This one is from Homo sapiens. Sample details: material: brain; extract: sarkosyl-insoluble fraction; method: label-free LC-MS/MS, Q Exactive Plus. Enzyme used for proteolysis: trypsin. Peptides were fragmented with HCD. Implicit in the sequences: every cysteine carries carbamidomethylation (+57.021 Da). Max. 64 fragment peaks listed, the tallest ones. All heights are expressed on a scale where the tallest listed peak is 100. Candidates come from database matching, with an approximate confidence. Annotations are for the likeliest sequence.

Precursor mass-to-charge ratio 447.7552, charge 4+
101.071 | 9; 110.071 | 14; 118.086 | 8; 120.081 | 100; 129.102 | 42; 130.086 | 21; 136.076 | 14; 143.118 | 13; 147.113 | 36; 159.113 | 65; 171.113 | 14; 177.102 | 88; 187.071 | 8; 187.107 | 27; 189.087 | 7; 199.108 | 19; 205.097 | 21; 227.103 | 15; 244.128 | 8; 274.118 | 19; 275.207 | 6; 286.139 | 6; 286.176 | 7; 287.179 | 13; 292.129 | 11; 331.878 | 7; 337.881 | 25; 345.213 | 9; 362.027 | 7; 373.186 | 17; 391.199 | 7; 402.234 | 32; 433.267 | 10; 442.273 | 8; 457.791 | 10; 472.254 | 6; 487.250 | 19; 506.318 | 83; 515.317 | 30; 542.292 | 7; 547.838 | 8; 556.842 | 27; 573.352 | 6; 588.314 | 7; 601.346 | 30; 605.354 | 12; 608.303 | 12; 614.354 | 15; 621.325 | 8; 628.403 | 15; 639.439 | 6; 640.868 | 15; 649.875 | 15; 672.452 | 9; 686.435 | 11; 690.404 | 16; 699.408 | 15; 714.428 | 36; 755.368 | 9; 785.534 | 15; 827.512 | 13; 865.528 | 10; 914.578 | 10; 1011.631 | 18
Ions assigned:
m/z 120.081: Imm-F
m/z 177.102: a2
m/z 506.318: y8(2+)
m/z 159.113: internal SV-CO
m/z 129.102: y1-H2O
m/z 147.113: y1
m/z 187.107: internal SV
m/z 556.842: y9(2+)
m/z 337.881: y8(3+)
m/z 130.086: y1-NH3
m/z 205.097: b2
m/z 199.108: internal TP
m/z 274.118: b3-H2O
m/z 1011.631: y8
m/z 373.186: b4-H2O
m/z 690.404: y12-H2O(2+)
m/z 227.103: internal PE
m/z 640.868: y11-H2O(2+)
m/z 649.875: y11(2+)
m/z 785.534: y6
m/z 699.408: y12(2+)
m/z 614.354: y10(2+)
m/z 171.113: internal VA
m/z 143.118: internal VA-CO
m/z 605.354: y10-H2O(2+)
m/z 292.129: b3
m/z 914.578: y7
m/z 457.791: y7(2+)
m/z 101.071: Imm-Q
m/z 672.452: y5
m/z 547.838: y9-H2O(2+)
m/z 187.071: internal AD
m/z 391.199: b4
m/z 286.176: internal SVV
m/z 472.254: b5-H2O
m/z 286.139: internal VAD
m/z 275.207: y2
Possible sequences:
  GFSVVADTPELQRIKK - confident, 99%
Modifications: none | Elemental formula: C80H134N22O24 | Monoisotopic mass: 1786.9941 Da | Precursor error: -1.4 ppm | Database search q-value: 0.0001 | Protein: LIM and SH3 domain protein 1 (LASP1, Q14847) | Order taken from the database: G1-F2, Q12-I14